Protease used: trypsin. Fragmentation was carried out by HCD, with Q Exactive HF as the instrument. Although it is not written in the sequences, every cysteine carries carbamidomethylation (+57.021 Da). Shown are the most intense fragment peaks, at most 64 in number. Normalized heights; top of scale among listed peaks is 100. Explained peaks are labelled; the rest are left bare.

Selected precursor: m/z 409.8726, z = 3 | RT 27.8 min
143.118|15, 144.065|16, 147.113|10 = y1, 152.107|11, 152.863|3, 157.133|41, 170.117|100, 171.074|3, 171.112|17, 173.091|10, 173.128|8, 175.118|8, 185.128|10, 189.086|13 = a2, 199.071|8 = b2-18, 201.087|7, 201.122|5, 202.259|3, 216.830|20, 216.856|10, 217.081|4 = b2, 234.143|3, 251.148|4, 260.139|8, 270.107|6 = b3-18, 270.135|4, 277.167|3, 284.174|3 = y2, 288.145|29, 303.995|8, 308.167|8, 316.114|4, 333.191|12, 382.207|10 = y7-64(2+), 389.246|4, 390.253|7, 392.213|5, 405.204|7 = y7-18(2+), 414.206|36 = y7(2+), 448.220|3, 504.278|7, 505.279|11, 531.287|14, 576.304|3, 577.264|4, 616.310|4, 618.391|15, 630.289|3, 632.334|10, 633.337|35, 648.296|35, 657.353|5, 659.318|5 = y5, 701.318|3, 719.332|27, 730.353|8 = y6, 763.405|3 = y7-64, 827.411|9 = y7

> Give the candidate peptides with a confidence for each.
DTALPAEM[Oxidation]VHK
How sure: 99%

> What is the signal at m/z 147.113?
mz=147.113; ion=y1; description=the last residue (K), charge 1+

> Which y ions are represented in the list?
y1, y2, y5, y6 and y7.